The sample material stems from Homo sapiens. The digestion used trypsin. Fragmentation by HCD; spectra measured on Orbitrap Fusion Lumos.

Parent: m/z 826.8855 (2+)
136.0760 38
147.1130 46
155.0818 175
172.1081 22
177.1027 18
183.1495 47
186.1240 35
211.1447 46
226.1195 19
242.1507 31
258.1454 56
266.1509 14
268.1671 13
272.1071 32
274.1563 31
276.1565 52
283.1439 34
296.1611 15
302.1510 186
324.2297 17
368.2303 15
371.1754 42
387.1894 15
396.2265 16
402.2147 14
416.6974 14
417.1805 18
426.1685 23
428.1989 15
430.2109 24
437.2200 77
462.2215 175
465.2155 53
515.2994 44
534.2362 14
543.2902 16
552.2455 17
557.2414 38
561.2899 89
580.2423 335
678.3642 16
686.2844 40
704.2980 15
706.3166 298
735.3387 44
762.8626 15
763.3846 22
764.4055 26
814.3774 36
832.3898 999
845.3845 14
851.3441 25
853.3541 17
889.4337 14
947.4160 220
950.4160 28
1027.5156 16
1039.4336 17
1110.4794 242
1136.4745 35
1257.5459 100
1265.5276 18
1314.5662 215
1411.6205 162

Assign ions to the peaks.
147.1130 -> y(1), 276.1565 -> y(2), 462.2215 -> y(4), 561.2899 -> y(5), 735.3387 -> y(6), 832.3898 -> y(7), 416.6974 -> y(7)²⁺, 947.4160 -> y(8), 1110.4794 -> y(9), 1257.5459 -> y(10), 1314.5662 -> y(11), 1411.6205 -> y(12), 706.3166 -> y(12)²⁺, 762.8626 -> y(13)²⁺, 242.1507 -> b(3), 396.2265 -> b(5), 543.2902 -> b(6), 258.1454 -> y(2)-H2O, 387.1894 -> y(3)-H2O, 814.3774 -> y(7)-H2O, 368.2303 -> a(5), 515.2994 -> a(6), 155.0818 -> int PG, 183.1495 -> int LP-CO, 211.1447 -> int LP, 268.1671 -> int GLP, 272.1071 -> int PC[Propionamide], 302.1510 -> int PGF, 371.1754 -> int PC[Propionamide]V, 426.1685 -> int FYD, 428.1989 -> int PC[Propionamide]VG, 465.2155 -> int PGFY, 557.2414 -> int PC[Propionamide]VGE, 580.2423 -> int PGFYD, 686.2844 -> int PC[Propionamide]VGEE, 136.0760 -> imm Y

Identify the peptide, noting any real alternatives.
AGLPGFYDPC[Propionamide]VGEEK
Match confidence: 0.90

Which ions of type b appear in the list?
b3, b5 and b6.